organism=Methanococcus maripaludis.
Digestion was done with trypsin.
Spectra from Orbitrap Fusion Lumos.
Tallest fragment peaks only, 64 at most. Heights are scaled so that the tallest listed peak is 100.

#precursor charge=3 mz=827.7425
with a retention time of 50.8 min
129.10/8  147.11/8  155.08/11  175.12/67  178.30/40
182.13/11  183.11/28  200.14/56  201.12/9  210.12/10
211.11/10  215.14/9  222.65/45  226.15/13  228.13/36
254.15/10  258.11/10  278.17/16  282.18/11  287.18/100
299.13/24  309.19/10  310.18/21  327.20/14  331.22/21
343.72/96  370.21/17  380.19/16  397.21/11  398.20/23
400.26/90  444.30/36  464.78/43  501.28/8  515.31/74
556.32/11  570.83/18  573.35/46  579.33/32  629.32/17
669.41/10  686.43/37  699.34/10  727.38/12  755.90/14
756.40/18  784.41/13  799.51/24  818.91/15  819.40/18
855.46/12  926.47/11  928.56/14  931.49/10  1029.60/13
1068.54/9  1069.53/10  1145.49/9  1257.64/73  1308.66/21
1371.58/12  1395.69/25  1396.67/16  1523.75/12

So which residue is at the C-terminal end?
Arginine, i.e. R.

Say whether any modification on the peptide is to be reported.
Yes, it has trioxidation on C12.

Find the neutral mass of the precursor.
That works out to 2480.206 Da: (m/z − 1.00728) × 3.

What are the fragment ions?
287.18 y4++
343.72 y5++
400.26 y6++
515.31 y8++
175.12 y1
200.14 a2
573.35 y4
222.65 y3++
464.78 y7++
686.43 y5
228.13 b2
444.30 y3
579.33 y9++
1395.69 y11
799.51 y6
1308.66 y10
310.18 b3-NH3
331.22 y2
570.83 y9-NH3++
370.21 QLQ internal
278.17 y4-H2O++
818.91 y13++
327.20 b3
928.56 y7
1029.60 y8
1523.75 y12
556.32 y4-NH3
397.21 b4-NH3
210.12 b2-H2O
258.11 EQ internal
699.34 b7-H2O
309.19 b3-H2O
211.11 b2-NH3

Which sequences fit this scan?
QVVSSSEQLQSC[Trioxidation]QTEIIELRR
Certainty: good

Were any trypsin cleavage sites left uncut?
The number of missed sites is 1: after R20.

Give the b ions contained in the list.
b2 and b3.